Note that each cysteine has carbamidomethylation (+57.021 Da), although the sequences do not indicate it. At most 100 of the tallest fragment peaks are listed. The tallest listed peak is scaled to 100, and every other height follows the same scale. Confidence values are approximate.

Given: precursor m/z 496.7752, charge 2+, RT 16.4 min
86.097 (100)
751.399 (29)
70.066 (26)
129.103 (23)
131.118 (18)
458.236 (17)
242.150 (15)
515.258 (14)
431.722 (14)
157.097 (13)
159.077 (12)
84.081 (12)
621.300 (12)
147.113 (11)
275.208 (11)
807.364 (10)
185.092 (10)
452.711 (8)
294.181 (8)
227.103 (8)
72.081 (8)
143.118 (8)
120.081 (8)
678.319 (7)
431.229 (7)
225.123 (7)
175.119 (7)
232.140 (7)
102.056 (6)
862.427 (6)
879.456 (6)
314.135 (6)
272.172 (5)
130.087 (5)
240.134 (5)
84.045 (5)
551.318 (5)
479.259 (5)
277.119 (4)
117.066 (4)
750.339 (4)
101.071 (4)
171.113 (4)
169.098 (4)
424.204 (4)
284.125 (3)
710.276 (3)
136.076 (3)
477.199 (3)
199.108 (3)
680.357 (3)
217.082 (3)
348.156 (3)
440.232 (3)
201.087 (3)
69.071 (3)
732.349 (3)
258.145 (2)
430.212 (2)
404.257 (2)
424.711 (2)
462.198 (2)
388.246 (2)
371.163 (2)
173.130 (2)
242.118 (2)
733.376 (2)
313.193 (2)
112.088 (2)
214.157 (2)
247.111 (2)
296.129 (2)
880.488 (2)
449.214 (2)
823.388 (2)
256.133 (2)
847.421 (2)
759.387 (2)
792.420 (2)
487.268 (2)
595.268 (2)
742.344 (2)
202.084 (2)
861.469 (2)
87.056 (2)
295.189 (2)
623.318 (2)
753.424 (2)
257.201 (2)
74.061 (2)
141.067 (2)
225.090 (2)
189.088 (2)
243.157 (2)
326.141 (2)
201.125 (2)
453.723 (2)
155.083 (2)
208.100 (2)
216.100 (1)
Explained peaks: 86.097 -> immonium L/I, 751.399 -> y_6, 129.103 -> y_1-H2O, 242.150 -> b_2, 431.722 -> y_7-NH3²⁺, 84.081 -> immonium K-NH3, 147.113 -> y_1, 275.208 -> y_2, 120.081 -> immonium F, 431.229 -> y_7-H2O²⁺, 225.123 -> b_2-NH3, 102.056 -> immonium E, 862.427 -> y_7-NH3, 879.456 -> y_7, 130.087 -> y_1-NH3, 84.045 -> immonium E-H2O, 551.318 -> y_4, 101.071 -> immonium Q, 477.199 -> AEFE internal, 680.357 -> y_5, 348.156 -> AEF internal, 440.232 -> y_7²⁺, 214.157 -> a_2
Candidate: IQAEFEKK
Conf.: 0.99
Runners-up: n/a
Modifications: none
Molecular formula: C45H73N11O14
Matched intensity: 46%
From protein: Splicing factor 3A subunit 3 (SF3A3, Q12874)
Species: Homo sapiens
Neutral mass: 991.536 Da

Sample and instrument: The sample was sourced from Homo sapiens. The peptides come from proteins digested with trypsin. How were the spectra acquired? On Q Exactive HF, using HCD.